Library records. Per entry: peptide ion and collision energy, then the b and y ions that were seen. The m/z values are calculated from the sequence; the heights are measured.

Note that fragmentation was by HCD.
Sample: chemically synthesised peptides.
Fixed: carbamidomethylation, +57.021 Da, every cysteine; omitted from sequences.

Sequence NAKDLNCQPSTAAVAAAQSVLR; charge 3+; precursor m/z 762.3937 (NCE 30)
175.119,"158"[y1] 186.087,"62"[b2] 288.203,"83"[y2] 314.182,"29"[b3] 328.672,"23"[b6++]
387.271,"49"[y3] 408.687,"64"[b7++] 429.209,"54"[b4] 472.716,"122"[b8++] 474.303,"119"[y4]
521.243,"48"[b9++] 542.293,"82"[b5] 602.362,"185"[y5] 650.801,"44"[b12++] 656.336,"112"[b6]
671.378,"35"[y14++] 673.399,"425"[y6] 686.320,"141"[b13++] 735.854,"37"[b14++] 744.436,"627"[y7]
771.372,"51"[b15++] 815.473,"1000"[y8] 914.542,"417"[y9] 944.425,"378"[b8] 985.579,"357"[y10]
1056.616,"97"[y11] 1157.664,"109"[y12] 1244.696,"71"[y13] 1341.749,"172"[y14] 1371.632,"42"[b13]

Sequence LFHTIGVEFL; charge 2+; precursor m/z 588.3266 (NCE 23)
132.102,"286"[y1] 261.160,"15"[b2] 279.170,"765"[y2] 384.724,"17"[b7++] 398.219,"34"[b3]
408.213,"96"[y3] 449.245,"210"[b8++] 458.250,"8"[y8++] 499.266,"52"[b4] 507.281,"8"[y4]
522.779,"342"[b9++] 531.785,"2"[y9++] 564.303,"22"[y5] 612.350,"97"[b5] 669.372,"73"[b6]
677.387,"9"[y6] 768.440,"302"[b7] 778.435,"6"[y7] 897.483,"1000"[b8] 915.493,"22"[y8]
1044.551,"314"[b9] 1062.562,"7"[y9]

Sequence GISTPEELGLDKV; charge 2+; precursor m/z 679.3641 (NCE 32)
118.086,"17"[y1] 171.113,"474"[b2] 246.181,"110"[y2] 258.145,"130"[b3] 359.193,"21"[b4]
361.208,"98"[y3] 474.292,"43"[y4] 500.271,"706"[y9++] 531.314,"232"[y5] 550.795,"98"[y10++]
594.311,"5"[y11++] 620.825,"5"[b12++] 644.398,"126"[y6] 714.330,"14"[b7] 773.440,"124"[y7]
827.415,"11"[b8] 902.483,"80"[y8] 999.536,"1000"[y9] 1100.583,"98"[y10] 1187.615,"302"[y11]

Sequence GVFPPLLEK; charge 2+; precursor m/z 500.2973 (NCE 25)
147.113,"13"[y1] 157.097,"165"[b2] 276.155,"6"[y2] 300.192,"17"[y5++] 304.166,"129"[b3]
348.718,"361"[y6++] 389.239,"10"[y3] 401.218,"9"[b4] 422.252,"772"[y7++] 502.324,"6"[y4]
599.376,"316"[y5] 611.355,"2"[b6] 696.429,"1000"[y6] 724.439,"3"[b7] 843.497,"309"[y7]
853.482,"5"[b8]

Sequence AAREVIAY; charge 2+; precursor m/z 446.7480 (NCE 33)
143.081,"11"[b2] 182.081,"1000"[y1] 214.616,"2"[b4++] 253.118,"297"[y2] 264.150,"21"[b5++]
299.183,"50"[b3] 320.692,"5"[b6++] 428.225,"118"[b4] 527.294,"612"[b5] 640.378,"734"[b6]
711.415,"436"[b7] 750.414,"12"[y6] 821.452,"4"[y7]

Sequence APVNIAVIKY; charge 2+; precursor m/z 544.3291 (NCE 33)
169.097,"712"[b2] 182.081,"277"[y1] 268.166,"181"[b3] 310.176,"1000"[y2] 382.208,"308"[b4]
423.260,"284"[y3] 495.293,"575"[b5] 508.811,"657"[y9++] 522.329,"166"[y4] 566.330,"279"[b6]
593.366,"401"[y5] 665.398,"454"[b7] 706.450,"156"[y6] 778.482,"147"[b8] 820.493,"605"[y7]
919.561,"413"[y8] 1016.614,"72"[y9]

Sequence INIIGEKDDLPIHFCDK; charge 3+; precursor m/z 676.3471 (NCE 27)
147.113,"248"[y1] 228.134,"1000"[b2] 341.218,"587"[b3] 353.652,"230"[y5++] 422.170,"102"[y3]
454.302,"64"[b4] 458.721,"470"[y7++] 499.761,"65"[b9++] 515.263,"572"[y8++] 569.239,"342"[y4]
630.290,"60"[y10++] 640.366,"58"[b6] 694.337,"134"[y11++] 706.298,"395"[y5] 787.369,"959"[y13++]
819.382,"94"[y6] 843.911,"731"[y14++] 900.453,"533"[y15++] 916.435,"412"[y7] 940.964,"103"[b16++]
957.475,"288"[y16++] 998.515,"339"[b9] 1029.519,"84"[y8] 1111.599,"159"[b10]

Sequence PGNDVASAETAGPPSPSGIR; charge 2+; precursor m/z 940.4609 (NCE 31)
155.081,"82"[b2] 175.119,"119"[y1] 269.124,"292"[b3] 288.203,"11"[y2] 345.224,"57"[y3]
384.151,"1000"[b4] 432.257,"10"[y4] 483.220,"252"[b5] 529.309,"225"[y5] 554.257,"145"[b6]
616.341,"43"[y6] 641.289,"57"[b7] 712.326,"56"[b8] 713.394,"81"[y7] 810.447,"495"[y8]
841.369,"79"[b9] 867.468,"605"[y9] 938.505,"328"[y10] 942.416,"34"[b10] 1013.453,"26"[b11]
1039.553,"371"[y11] 1070.475,"39"[b12] 1168.596,"316"[y12] 1239.633,"275"[y13] 1326.665,"465"[y14]
1397.702,"481"[y15] 1496.770,"98"[y16] 1611.797,"27"[y17]

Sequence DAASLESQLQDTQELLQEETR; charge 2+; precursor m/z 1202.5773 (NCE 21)
175.119,"141"[y1] 187.071,"10"[b2] 258.108,"26"[b3] 276.167,"234"[y2] 345.140,"62"[b4]
405.209,"402"[y3] 458.225,"119"[b5] 534.252,"698"[y4] 587.267,"354"[b6] 662.310,"1000"[y5]
674.299,"137"[b7] 775.394,"743"[y6] 802.358,"281"[b8] 865.931,"12"[y14++] 888.479,"396"[y7]
909.447,"35"[y15++] 915.442,"558"[b9] 973.969,"64"[y16++] 1017.521,"277"[y8] 1030.511,"103"[y17++]
1043.500,"264"[b10] 1074.027,"138"[y18++] 1109.545,"78"[y19++] 1145.064,"14"[y20++] 1145.580,"210"[y9]
1158.527,"143"[b11] 1246.627,"189"[y10] 1259.575,"140"[b12] 1361.654,"422"[y11] 1387.634,"84"[b13]
1489.713,"428"[y12] 1516.676,"150"[b14] 1602.797,"254"[y13] 1629.760,"195"[b15] 1730.856,"65"[y14]
1742.844,"196"[b16] 1817.888,"185"[y15] 1870.903,"101"[b17] 1946.930,"77"[y16] 1999.945,"55"[b18]